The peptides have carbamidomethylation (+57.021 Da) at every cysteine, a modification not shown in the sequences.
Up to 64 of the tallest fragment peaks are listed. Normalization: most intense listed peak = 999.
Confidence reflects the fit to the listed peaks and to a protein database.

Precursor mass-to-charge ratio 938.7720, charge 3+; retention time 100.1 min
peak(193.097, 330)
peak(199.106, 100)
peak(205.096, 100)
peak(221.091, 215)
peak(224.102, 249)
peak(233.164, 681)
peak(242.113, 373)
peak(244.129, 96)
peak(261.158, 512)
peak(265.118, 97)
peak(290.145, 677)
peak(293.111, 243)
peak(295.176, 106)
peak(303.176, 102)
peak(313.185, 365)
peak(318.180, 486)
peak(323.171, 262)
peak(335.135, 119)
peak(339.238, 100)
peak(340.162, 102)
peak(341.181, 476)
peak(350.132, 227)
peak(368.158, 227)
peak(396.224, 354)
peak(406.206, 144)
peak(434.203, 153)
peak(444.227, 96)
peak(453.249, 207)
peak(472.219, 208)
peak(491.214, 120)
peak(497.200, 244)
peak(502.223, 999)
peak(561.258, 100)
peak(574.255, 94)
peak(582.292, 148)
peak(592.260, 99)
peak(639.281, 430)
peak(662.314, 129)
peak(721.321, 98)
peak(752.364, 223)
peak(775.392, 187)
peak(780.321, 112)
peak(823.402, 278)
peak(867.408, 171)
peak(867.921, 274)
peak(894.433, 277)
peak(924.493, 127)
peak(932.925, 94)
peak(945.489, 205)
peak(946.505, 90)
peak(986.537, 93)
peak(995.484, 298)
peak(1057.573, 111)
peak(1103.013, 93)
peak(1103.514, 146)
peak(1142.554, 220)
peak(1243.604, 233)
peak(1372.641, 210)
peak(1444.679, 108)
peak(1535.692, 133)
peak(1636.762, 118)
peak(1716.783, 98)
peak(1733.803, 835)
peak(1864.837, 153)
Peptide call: IFGYEPGSVMPTYETFTAALHPDDR
P(correct): 0.99
Mods: none | Formula: C128H184N30O40S | Bonds covered: 17 of 24 | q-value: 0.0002 | Source protein: histidine kinase (NITMOv2_0173, A0A0K2G6N9) | Precursor neutral mass: 2813.294 Da
Fragment assignments:
peak(193.097, 330) (int GY-28)
peak(199.106, 100) (int PT)
peak(205.096, 100) (int FG)
peak(221.091, 215) (int GY)
peak(224.102, 249) (int PGS-18)
peak(233.164, 681) (a2)
peak(242.113, 373) (int PGS)
peak(244.129, 96) (int GSV)
peak(261.158, 512) (b2)
peak(265.118, 97) (int TY)
peak(290.145, 677) (y2)
peak(293.111, 243) (int YE)
peak(295.176, 106) (unknown)
peak(303.176, 102) (unknown)
peak(313.185, 365) (unknown)
peak(318.180, 486) (b3)
peak(323.171, 262) (unknown)
peak(335.135, 119) (unknown)
peak(339.238, 100) (unknown)
peak(340.162, 102) (unknown)
peak(341.181, 476) (int PGSV)
peak(350.132, 227) (int GYE)
peak(368.158, 227) (int FGY)
peak(396.224, 354) (unknown)
peak(406.206, 144) (unknown)
peak(434.203, 153) (unknown)
peak(444.227, 96) (unknown)
peak(453.249, 207) (unknown)
peak(472.219, 208) (int PGSVM)
peak(491.214, 120) (int PTYE)
peak(497.200, 244) (int FGYE)
peak(502.223, 999) (y4)
peak(561.258, 100) (unknown)
peak(574.255, 94) (unknown)
peak(582.292, 148) (unknown)
peak(592.260, 99) (int PTYET)
peak(639.281, 430) (y5)
peak(662.314, 129) (unknown)
peak(721.321, 98) (unknown)
peak(752.364, 223) (y6)
peak(775.392, 187) (unknown)
peak(780.321, 112) (unknown)
peak(823.402, 278) (y7)
peak(867.408, 171) (y15^2)
peak(867.921, 274) (unknown)
peak(894.433, 277) (y8)
peak(924.493, 127) (unknown)
peak(932.925, 94) (y16^2)
peak(945.489, 205) (unknown)
peak(946.505, 90) (unknown)
peak(986.537, 93) (unknown)
peak(995.484, 298) (y9)
peak(1057.573, 111) (unknown)
peak(1103.013, 93) (y20^2)
peak(1103.514, 146) (y20^2 M+1)
peak(1142.554, 220) (y10)
peak(1243.604, 233) (y11)
peak(1372.641, 210) (y12)
peak(1444.679, 108) (unknown)
peak(1535.692, 133) (y13)
peak(1636.762, 118) (y14)
peak(1716.783, 98) (y15-17)
peak(1733.803, 835) (y15)
peak(1864.837, 153) (y16)
Further peaks fit a co-eluting peptide: KPIPGQNDLFETVTHGLPGSAM(ox)PSWEGILTEEQR [z=4] - 303.176 y2 | 339.238 b3 | 561.258 y4 | 775.392 y6 | 945.489 y8

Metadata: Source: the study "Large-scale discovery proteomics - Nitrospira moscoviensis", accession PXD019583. The sample comes from Nitrospira moscoviensis. The sample: run type: fraction series; strain: M-1; genome: NZ_CP011801.1; material: cells; medium: NOB mineral salts medium with nitrite; setting: membrane bioreactor, steady state; extract: soluble protein fraction, high pH reversed-phase fractionated; fraction: high pH fraction 7. Protein cleavage by trypsin. Acquisition instrument: Q Exactive.